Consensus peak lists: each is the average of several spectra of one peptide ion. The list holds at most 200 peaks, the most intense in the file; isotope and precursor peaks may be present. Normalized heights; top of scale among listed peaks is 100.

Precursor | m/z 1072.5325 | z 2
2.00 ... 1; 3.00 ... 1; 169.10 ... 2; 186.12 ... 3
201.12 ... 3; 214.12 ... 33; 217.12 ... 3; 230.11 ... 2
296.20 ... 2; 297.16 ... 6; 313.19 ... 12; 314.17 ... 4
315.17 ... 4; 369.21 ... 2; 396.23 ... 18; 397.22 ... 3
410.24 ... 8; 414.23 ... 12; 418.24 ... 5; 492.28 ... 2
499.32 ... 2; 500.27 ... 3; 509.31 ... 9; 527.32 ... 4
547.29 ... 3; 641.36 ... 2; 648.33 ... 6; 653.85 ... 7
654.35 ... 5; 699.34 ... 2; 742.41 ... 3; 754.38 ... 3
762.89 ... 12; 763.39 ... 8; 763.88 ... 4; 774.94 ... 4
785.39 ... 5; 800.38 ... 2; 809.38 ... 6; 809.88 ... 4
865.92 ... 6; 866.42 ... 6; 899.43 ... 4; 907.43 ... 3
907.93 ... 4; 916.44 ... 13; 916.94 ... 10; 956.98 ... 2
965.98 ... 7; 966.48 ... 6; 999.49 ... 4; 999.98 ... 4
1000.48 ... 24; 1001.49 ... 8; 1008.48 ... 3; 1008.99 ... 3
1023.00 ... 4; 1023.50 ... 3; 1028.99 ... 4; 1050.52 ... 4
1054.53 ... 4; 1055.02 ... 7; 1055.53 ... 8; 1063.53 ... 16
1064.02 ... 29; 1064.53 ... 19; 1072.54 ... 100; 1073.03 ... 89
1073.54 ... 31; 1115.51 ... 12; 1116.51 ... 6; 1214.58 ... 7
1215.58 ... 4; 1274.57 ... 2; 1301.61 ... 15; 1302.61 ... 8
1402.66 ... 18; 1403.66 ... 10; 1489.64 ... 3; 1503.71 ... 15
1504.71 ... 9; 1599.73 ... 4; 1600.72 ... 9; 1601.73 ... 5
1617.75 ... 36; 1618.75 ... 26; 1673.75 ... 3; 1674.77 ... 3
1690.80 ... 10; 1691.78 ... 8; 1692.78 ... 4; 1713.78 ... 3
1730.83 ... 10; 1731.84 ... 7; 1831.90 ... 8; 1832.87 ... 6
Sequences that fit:
1. VNVTINTTSVDTNHTERDK (confident, 99%)
Mods: none | Calculated mass: 2143.0505 Da | Cleavages seen: 17 of 18 | Order not shown by the fragments: R17-D18
Interpreted peaks:
y3: 418.24
y4: 547.29
y5: 648.33
y6: 785.39
y7: 899.43
y8: 1000.48
y9: 1115.51
y10: 1214.58
y11: 1301.61
y12: 1402.66
y13: 1503.71
y14: 1617.75
y14++: 809.38
y15: 1730.83
y15++: 865.92
y16++: 916.44
y17++: 965.98
y18++: 1023.00
b2: 214.12
b3: 313.19
b4: 414.23
b5: 527.32
b6: 641.36
b7: 742.41
b18++: 999.49
y14-H2O: 1599.73
y14-NH3: 1600.72
y14-H2O++: 800.38
y16-H2O++: 907.43
y16-NH3++: 907.93
y17-H2O++: 956.98
b4-H2O: 396.23
b5-H2O: 509.31
a2: 186.12
a5: 499.32
prec-H2O++: 1063.53
prec-NH3++: 1064.02
prec++: 1072.54
int VT: 201.12
int NVT-H2O: 297.16
int NVT: 315.17
y14++ M+1: 809.88
y15++ M+1: 866.42
y16++ M+1: 916.94
y17++ M+1: 966.48
b18++ M+1: 999.98
y8 M+1: 1001.49
y18++ M+1: 1023.50
prec-NH3++ M+1: 1064.53
prec++ M+1: 1073.03
prec++ M+2: 1073.54
y9 M+1: 1116.51
y10 M+1: 1215.58
y11 M+1: 1302.61
y12 M+1: 1403.66
y13 M+1: 1504.71
y14-NH3 M+1: 1601.73
y14 M+1: 1618.75
y15 M+1: 1731.84

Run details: Origin (species): Escherichia coli. How were the ions fragmented? By HCD.